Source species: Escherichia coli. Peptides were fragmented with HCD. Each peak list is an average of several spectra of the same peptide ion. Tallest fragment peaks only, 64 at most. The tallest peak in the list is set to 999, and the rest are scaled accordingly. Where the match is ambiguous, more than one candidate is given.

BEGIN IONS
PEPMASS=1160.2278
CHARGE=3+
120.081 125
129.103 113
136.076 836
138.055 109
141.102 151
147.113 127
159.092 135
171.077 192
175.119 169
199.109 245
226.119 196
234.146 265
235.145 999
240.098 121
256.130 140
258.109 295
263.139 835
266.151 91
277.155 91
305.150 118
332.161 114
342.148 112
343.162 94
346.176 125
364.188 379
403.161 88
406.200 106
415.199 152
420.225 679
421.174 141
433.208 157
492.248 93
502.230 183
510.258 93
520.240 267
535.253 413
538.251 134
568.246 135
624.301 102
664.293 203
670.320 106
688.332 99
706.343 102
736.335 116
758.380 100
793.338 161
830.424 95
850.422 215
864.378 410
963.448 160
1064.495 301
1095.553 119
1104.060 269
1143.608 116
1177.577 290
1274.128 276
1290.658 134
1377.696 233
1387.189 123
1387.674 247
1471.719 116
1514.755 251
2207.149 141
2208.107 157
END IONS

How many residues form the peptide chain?
A total of 31 residues.

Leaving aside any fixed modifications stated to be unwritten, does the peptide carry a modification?
Negative.

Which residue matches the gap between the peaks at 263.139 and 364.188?
Observed 101.049, residue mass 101.048, matched to threonine (T).

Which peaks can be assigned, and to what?
147.113 [y1]; 234.146 [y2]; 420.225 [y3]; 535.253 [y4]; 664.293 [y5]; 793.338 [y6]; 864.378 [y7]; 963.448 [y8]; 1064.495 [y9]; 1177.577 [y10]; 1290.658 [y11]; 1377.696 [y12]; 1514.755 [y13]; 1104.060 [y19^2+]; 1274.128 [y22^2+]; 263.139 [b2]; 364.188 [b3]; 538.251 [b5]; 706.343 [b7]; 129.103 [y1-H2O]; 1095.553 [y19-NH3^2+]; 346.176 [b3-H2O]; 433.208 [b4-H2O]; 520.240 [b5-H2O]; 688.332 [b7-H2O]; 235.145 [a2]; 510.258 [a5]; 226.119 [internal PQ]; 256.130 [internal SPA]; 266.151 [internal PAP]; 343.162 [internal SSPA]; 492.248 [internal PAPEP]; 624.301 [internal PQDPSV]; 120.081 [immonium F]; 136.076 [immonium Y]; 159.092 [immonium W]

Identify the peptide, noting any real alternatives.
YVTSSPAPEPQDPSVYFVHSILTVAEEDWSK - almost certain

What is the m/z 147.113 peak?
At m/z 147.113 the ion is y1, which denotes the last residue (K), charge 1+.